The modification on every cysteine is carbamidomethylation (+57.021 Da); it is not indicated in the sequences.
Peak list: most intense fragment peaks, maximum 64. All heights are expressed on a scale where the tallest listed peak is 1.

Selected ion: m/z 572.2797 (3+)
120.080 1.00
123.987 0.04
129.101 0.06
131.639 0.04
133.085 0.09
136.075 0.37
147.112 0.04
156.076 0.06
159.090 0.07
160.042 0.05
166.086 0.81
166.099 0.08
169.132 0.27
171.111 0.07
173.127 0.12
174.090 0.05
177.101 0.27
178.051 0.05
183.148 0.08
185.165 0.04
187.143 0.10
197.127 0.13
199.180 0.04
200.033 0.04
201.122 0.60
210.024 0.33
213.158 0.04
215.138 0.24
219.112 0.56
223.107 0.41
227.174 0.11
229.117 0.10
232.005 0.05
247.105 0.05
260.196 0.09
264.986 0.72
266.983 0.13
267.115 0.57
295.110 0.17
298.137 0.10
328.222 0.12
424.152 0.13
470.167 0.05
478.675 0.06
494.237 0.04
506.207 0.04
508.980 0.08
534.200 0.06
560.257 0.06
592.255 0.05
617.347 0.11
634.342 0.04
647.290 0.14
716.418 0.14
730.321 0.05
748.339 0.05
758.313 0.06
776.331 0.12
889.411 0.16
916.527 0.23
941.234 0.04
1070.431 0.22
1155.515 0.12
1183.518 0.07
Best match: YMELSDGHHIPVLGF
Chance of being right: 0.75
Interpreted peaks: Imm-F = 120.080, Imm-Y = 136.075, y1 = 166.086, y2 = 223.107, a2 = 267.115, b2 = 295.110, b3 = 424.152, b10++ = 592.255, b9 = 1070.431, a10 = 1155.515, b10 = 1183.518

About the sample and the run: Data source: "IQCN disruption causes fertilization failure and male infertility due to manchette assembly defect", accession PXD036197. organism=Mus musculus. Recorded for this sample: strain: C57BL/6J; material: testis; time: 8 weeks of age; extract: calmodulin immunoprecipitation eluate. The protease here was trypsin. Tandem mass spectra were obtained on Q Exactive HF. Processing: isotope clusters collapsed and converted to charge 1; other peaks left as measured.